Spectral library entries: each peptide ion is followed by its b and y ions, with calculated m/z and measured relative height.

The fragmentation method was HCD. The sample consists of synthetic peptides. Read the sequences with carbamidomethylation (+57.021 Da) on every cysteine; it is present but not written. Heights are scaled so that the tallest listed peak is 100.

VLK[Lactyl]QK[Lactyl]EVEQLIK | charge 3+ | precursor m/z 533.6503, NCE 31
147.113, 100 y(1)
187.144, 25 y(3)²⁺
213.160, 51 b(2)
251.173, 2 y(4)²⁺
260.197, 24 y(2)
371.229, 45 b(5)²⁺
373.281, 9 y(3)
413.276, 47 b(3)
435.750, 2 b(6)²⁺
485.284, 5 b(7)²⁺
501.340, 27 y(4)
529.808, 5 y(8)²⁺
541.334, 37 b(4)
613.835, 2 b(9)²⁺
630.382, 48 y(5)
670.377, 9 b(10)²⁺
693.896, 2 y(10)²⁺
729.451, 56 y(6)
741.451, 13 b(5)
858.493, 24 y(7)
870.493, 8 b(6)
969.562, 5 b(7)
1226.663, 1 b(9)

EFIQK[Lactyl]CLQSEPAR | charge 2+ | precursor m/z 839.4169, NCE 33
175.119, 100 y(1)
277.118, 71 b(2)
343.209, 92 y(3)
472.251, 29 y(4)
559.283, 43 y(5)
687.342, 40 y(6)
716.842, 32 b(11)²⁺
800.426, 29 y(7)

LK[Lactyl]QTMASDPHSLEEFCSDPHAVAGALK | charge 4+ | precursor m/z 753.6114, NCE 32
147.113, 71 y(1)
230.150, 2 y(5)²⁺
260.197, 11 y(2)
314.207, 66 b(2)
331.234, 2 y(3)
383.732, 12 y(8)²⁺
432.259, 100 y(9)²⁺
442.266, 24 b(3)
459.293, 5 y(5)
461.231, 4 b(12)³⁺
533.288, 3 y(11)²⁺
544.256, 6 y(15)³⁺
558.361, 10 y(6)
591.285, 10 b(10)²⁺
613.303, 1 y(12)²⁺
629.398, 17 y(7)
674.354, 10 b(5)
686.838, 4 y(13)²⁺
727.341, 2 y(20)³⁺
745.391, 10 b(6)
751.359, 2 y(14)²⁺
756.351, 2 y(21)³⁺
766.457, 2 y(8)
863.510, 27 y(9)
893.919, 2 b(15)²⁺
894.404, 12 b(24)³⁺
1044.503, 1 b(9)
1065.569, 8 y(11)
1381.678, 2 b(12)

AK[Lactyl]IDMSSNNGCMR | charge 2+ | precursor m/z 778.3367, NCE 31
175.119, 6 y(1)
272.160, 100 b(2)
306.159, 3 y(2)
385.245, 11 b(3)
500.271, 7 b(4)
523.212, 2 y(4)
586.218, 1 y(10)²⁺
631.312, 1 b(5)
642.760, 1 y(11)²⁺
691.281, 1 b(12)²⁺
718.344, 1 b(6)
805.376, 1 b(7)
919.419, 1 b(8)
1033.462, 1 b(9)
1056.402, 1 y(9)
1090.483, 1 b(10)
1250.514, 1 b(11)

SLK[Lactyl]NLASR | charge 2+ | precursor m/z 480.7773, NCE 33
175.119, 14 y(1)
201.123, 13 b(2)
258.145, 2 b(4)²⁺
262.151, 10 y(2)
333.188, 24 y(3)
380.719, 9 y(6)²⁺
401.239, 12 b(3)
437.261, 2 y(7)²⁺
446.272, 23 y(4)
515.282, 1 b(4)
560.315, 83 y(5)
628.366, 1 b(5)
760.431, 100 y(6)
873.515, 2 y(7)

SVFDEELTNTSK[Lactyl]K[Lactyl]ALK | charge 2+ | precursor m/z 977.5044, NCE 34
147.113, 41 y(1)
187.108, 35 b(2)
260.197, 20 y(2)
331.234, 30 y(3)
531.350, 31 y(4)
818.498, 36 y(6)
919.546, 22 y(7)
1033.589, 42 y(8)
1134.636, 100 y(9)
1247.721, 65 y(10)
1376.763, 26 y(11)
1505.806, 17 y(12)
1620.833, 22 y(13)

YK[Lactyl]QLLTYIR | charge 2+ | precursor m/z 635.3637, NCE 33
175.119, 15 y(1)
288.203, 5 y(2)
364.187, 31 b(2)
451.266, 8 y(3)
492.245, 12 b(3)
552.314, 23 y(4)
553.832, 2 y(8)²⁺
605.329, 3 b(4)
665.398, 31 y(5)
778.482, 44 y(6)
906.541, 100 y(7)
1106.657, 9 y(8)

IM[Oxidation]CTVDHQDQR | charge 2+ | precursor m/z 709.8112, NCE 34
175.119, 20 y(1)
261.127, 26 b(2)
303.178, 100 y(2)
683.322, 48 y(5)
798.349, 39 y(6)
897.417, 23 y(7)

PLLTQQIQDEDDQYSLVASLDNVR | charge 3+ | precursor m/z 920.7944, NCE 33
175.119, 82 y(1)
211.144, 29 b(2)
274.187, 11 y(2)
324.228, 10 b(3)
388.230, 19 y(3)
425.276, 9 b(4)
503.257, 15 y(4)
616.341, 14 y(5)
681.393, 28 b(6)
703.373, 50 y(6)
774.410, 100 y(7)
794.477, 34 b(7)
873.479, 54 y(8)
922.536, 24 b(8)
986.563, 28 y(9)
1037.563, 8 b(9)
1073.595, 41 y(10)
1166.605, 10 b(10)
1236.658, 11 y(11)
1281.632, 8 b(11)
1396.659, 10 b(12)